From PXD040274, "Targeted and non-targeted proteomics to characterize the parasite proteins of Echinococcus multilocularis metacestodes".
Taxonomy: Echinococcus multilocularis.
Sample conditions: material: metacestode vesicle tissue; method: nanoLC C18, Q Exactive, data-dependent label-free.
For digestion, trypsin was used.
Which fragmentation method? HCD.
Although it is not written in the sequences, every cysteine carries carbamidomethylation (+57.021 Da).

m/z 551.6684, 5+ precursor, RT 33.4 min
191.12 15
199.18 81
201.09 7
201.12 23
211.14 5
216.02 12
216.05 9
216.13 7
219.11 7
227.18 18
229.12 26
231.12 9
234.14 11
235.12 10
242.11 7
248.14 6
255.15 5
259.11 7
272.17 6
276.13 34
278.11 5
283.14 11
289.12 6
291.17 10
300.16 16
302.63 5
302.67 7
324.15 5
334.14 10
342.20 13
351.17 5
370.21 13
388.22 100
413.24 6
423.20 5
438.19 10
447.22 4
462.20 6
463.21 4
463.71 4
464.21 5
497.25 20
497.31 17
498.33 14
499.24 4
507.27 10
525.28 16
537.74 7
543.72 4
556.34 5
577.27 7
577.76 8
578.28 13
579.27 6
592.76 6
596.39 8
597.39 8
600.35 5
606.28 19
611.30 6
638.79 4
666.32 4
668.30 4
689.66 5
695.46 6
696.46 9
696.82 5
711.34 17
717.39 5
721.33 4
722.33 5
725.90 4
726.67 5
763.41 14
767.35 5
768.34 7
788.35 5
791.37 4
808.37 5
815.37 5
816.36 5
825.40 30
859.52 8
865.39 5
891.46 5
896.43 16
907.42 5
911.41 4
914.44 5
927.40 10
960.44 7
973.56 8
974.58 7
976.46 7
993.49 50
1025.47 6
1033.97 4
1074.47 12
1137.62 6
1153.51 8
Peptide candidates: {"LLDAFQFTDKHGEVCPANWHPGSK": 0.99}
Chemical formula: C124H180N34O36S
Calculated mass: 2753.3020 Da
Mass error: +1.3 ppm
Share of listed intensity explained: 65%
Bonds covered: 15 of 23
Marked peaks:
mz,ion
234.14,y2
291.17,y3
388.22,y4
525.28,y5
711.34,y6
825.40,y7
896.43,y8
993.49,y9
497.25,y9²⁺
1153.51,y10
577.27,y10²⁺
788.35,y14²⁺
960.44,y17²⁺
1033.97,y18²⁺
689.66,y18³⁺
227.18,b2
342.20,b3
413.24,b4
216.13,y2-H2O
370.21,y4-H2O
507.27,y5-H2O
808.37,y7-NH3
976.46,y9-NH3
1025.47,y18-NH3²⁺
199.18,a2
191.12,internal AF-CO
201.12,internal LD-CO
219.11,internal AF
229.12,internal LD
235.12,internal HP
242.11,internal PGS
248.14,internal FQ-CO
276.13,internal FQ
283.14,internal PAN
300.16,internal LDA
324.15,internal WH
334.14,internal DAF
423.20,internal HGEV
438.19,internal NWH
447.22,internal LDAF
462.20,internal DAFQ
606.28,internal PANWH
577.76,y10²⁺ iso1